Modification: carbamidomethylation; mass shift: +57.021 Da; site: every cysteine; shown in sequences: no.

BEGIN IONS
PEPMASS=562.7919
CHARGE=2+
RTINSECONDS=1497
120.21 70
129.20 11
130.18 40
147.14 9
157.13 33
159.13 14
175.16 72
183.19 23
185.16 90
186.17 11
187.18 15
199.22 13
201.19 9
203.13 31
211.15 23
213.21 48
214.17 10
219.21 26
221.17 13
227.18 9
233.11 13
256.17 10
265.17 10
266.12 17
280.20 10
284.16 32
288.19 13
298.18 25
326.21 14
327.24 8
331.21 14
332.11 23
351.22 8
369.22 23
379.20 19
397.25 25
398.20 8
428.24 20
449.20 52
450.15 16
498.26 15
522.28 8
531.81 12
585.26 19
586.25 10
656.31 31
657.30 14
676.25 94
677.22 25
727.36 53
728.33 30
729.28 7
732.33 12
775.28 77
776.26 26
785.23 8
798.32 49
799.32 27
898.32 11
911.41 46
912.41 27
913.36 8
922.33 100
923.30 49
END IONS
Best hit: TTFVDCLIR
P(correct): 99%
PTMs: only the fixed ones
Molecular formula: C49H81N13O15S
Monoisotopic mass: 1123.5696 Da
Mass error: -0.3 ppm
Explained intensity: 46%
Cleavages seen: 5 of 8
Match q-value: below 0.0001
Order not fixed by the main ion series: D5-L7
Annotation:
120.21	immonium F
157.13	y1-H2O
175.16	y1
185.16	b2-H2O
203.13	b2
288.19	y2
332.11	b3-H2O
449.20	b4
450.15	b4+i
676.25	y5
677.22	y5+i
775.28	y6
776.26	y6+i
922.33	y7
923.30	y7+i

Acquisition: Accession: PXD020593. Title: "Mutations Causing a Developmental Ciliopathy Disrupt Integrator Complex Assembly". The study's record names Drosophila melanogaster and Homo sapiens. Recorded for this sample: strain: S2. Enzyme used for proteolysis: trypsin. Spectrometer: Orbitrap Fusion. MS2 resolution: low (0.5 m/z tolerance).